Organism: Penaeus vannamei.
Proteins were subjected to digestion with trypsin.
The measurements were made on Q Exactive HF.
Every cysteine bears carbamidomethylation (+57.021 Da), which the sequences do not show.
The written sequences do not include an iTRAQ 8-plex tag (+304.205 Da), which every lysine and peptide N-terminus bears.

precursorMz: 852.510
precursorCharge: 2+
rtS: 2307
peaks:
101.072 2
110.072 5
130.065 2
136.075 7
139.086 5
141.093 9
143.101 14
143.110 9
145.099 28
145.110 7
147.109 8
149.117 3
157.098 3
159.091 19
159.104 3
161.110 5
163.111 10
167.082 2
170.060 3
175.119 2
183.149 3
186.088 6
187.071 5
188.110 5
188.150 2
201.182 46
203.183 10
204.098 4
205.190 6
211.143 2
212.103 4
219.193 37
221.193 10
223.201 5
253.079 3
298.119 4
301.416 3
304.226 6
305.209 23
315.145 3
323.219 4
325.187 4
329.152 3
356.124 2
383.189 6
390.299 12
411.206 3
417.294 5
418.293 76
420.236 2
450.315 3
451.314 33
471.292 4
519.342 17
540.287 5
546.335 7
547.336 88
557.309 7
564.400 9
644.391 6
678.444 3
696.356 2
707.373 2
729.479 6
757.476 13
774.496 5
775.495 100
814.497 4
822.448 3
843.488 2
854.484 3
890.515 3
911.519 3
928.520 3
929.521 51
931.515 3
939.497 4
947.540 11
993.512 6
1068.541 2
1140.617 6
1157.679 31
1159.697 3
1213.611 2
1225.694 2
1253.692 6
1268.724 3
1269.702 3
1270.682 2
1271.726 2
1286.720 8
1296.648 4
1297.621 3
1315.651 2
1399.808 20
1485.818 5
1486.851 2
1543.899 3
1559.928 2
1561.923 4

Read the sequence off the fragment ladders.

Precursor neutral mass is 1703.005 Da (m/z 852.510, charge state 2+).

y series, C-terminal end first, starting from the mass of water plus a proton (19.018):
y1 451.314: +432.296 = K(+304.21)
y2 564.400: +113.086 = L/I
y3 678.444: +114.044 = N
y4 775.495: +97.051 = P
y5 890.515: +115.020 = D
y6 947.540: +57.025 = G
y8 1157.679: +210.139 = perhaps L/I + P (order unknown)
y9 1286.720: +129.041 = E
Remaining mass between the last y ion and MH+: 417.29 = L/I with the terminal +304.21

b series read N-terminus first; origin at a proton (1.007):
b1 418.293: +417.286 = L/I with the terminal +304.21
b2 547.336: +129.043 = E
b3 644.391: +97.055 = P
b4 757.476: +113.085 = L/I
b5 814.497: +57.021 = G
b6 929.521: +115.024 = D
b8 1140.617: +211.096 = perhaps N + P (order unknown)
b9 1253.692: +113.075 = L/I
From the last b ion to the whole peptide (MH+, less water): 432.31 = K(+304.21)

Matched to LEPIGDPNLK, 1703.008 Da calc. Caveat: nothing in these steps tells L from I.

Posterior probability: 0.99
Labelled peaks:
775.495: y4
547.336: b2
418.293: b1
929.521: b6
451.314: y1
1157.679: y8
305.209: tag ion
519.342: a2
757.476: b4
390.299: a1
947.540: y6
564.400: y2
1286.720: y9
644.391: b3
1140.617: b8
1253.692: b9
383.189: internal PIGD
729.479: a4
212.103: internal PN
814.497: b5
325.187: internal PNL
911.519: b6-18
1268.724: y9-18
890.515: y5
183.149: internal PI-28
1269.702: y9-17
678.444: y3
211.143: internal PI